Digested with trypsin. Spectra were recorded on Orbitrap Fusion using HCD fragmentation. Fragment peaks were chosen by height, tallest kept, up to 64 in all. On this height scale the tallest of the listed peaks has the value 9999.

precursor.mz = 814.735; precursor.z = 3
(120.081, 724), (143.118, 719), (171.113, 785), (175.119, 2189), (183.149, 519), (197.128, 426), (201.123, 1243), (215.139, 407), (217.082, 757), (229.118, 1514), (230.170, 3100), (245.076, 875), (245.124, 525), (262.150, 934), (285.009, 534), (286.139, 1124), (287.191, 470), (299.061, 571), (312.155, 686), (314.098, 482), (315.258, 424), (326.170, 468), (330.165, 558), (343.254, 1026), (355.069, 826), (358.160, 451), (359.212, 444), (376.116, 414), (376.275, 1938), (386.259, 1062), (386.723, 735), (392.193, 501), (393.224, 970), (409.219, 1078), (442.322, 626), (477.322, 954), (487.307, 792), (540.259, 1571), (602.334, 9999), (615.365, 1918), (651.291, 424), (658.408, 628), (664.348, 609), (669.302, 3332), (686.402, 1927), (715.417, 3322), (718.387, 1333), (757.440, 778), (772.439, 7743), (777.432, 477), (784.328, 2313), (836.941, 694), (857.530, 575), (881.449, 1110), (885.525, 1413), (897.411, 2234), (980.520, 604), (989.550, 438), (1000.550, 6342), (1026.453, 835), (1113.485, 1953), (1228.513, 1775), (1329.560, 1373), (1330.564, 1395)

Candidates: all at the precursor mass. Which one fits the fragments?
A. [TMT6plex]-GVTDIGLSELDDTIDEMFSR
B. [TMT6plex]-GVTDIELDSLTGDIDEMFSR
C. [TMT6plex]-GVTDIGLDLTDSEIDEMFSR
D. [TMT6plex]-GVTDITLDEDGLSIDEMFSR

It is C, [TMT6plex]-GVTDIGLDLTDSEIDEMFSR.

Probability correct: 0.99
Fragment annotation: [(175.119, "y1 +R"), (262.150, "y2 +S"), (409.219, "y3 +F"), (540.259, "y4 +M"), (669.302, "y5 +E"), (784.328, "y6 +D"), (897.411, "y7 +I"), (1026.453, "y8 +E"), (1113.485, "y9 +S"), (1228.513, "y10 +D"), (1329.560, "y11 +T"), (287.191, "b1 +[TMT6plex]-G"), (386.259, "b2 +V"), (487.307, "b3 +T"), (602.334, "b4 +D"), (715.417, "b5 +I"), (772.439, "b6 +G"), (885.525, "b7 +L"), (1000.550, "b8 +D"), (245.124, "y2-NH3"), (392.193, "y3-NH3"), (651.291, "y5-H2O"), (857.530, "a7"), (143.118, "internal-IG-CO"), (171.113, "internal-IG"), (197.128, "internal-LT-H2O"), (201.123, "internal-VT"), (215.139, "internal-LT"), (217.082, "internal-TD"), (229.118, "internal-DI"), (245.076, "internal-DE"), (286.139, "internal-DIG"), (312.155, "internal-TDI-H2O"), (330.165, "internal-TDI"), (358.160, "internal-EID"), (376.116, "internal-DEM"), (120.081, "imm. F"), (230.170, "tag ion"), (1330.564, "y11 isotope")]